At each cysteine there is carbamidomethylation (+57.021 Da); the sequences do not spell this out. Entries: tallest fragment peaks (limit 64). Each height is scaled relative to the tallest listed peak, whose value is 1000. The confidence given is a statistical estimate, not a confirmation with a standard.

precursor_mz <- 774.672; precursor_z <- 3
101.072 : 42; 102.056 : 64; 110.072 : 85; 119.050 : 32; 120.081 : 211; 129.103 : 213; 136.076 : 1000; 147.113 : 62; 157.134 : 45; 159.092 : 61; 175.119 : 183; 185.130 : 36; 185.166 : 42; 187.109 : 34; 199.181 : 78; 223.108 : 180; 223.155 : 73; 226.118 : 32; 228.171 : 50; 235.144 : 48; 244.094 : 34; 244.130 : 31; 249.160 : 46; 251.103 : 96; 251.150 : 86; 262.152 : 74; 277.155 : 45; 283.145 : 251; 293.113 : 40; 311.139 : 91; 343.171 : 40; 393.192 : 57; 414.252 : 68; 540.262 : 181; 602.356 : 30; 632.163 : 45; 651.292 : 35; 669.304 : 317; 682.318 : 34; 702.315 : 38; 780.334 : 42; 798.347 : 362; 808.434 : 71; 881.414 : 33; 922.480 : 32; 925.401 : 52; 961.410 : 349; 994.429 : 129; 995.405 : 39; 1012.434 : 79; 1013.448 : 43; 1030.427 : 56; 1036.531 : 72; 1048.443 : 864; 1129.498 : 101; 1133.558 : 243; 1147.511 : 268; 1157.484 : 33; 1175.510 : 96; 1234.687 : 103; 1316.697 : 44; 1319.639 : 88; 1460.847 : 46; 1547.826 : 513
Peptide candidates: {"YFDKQNESYVSYEEFMSR": "secure"}
Matched intensity: 68%
Backbone bonds with an ion: 13 of 17
Source protein: DM10 domain-containing protein (Tb11.47.0006, Q387A9)
Location: 585-602
Measured neutral mass: 2320.994 Da
Order taken from the database: Y1-F2, D3-Q5, N6-E7
Peak assignments: imm Y at 136.076; y8 at 1048.443; y6 at 798.347; y7 at 961.410; y5 at 669.304; y9 at 1147.511; a2 at 283.145; imm F at 120.081; y1 at 175.119; y4 at 540.262; internal SY-CO at 223.108; b8-H2O at 994.429; y9-H2O at 1129.498; internal SY at 251.103; b9 at 1175.510; b2 at 311.139; b8 at 1012.434; y2 at 262.152; imm E at 102.056; y3 at 393.192; y8-H2O at 1030.427; b7 at 925.401; y6-H2O at 780.334; imm Q at 101.072; internal YE at 293.113; b8-NH3 at 995.405; y5-H2O at 651.292; b5 at 682.318; internal VS at 187.109; internal NE at 244.094; b9-H2O at 1157.484; internal DK at 244.130

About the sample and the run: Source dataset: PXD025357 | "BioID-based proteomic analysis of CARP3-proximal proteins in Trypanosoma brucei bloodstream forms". Organism of origin: Trypanosoma brucei. Cleavage enzyme: trypsin. Run on Q Exactive. The software merged each recognised isotope cluster into one peak at charge 1.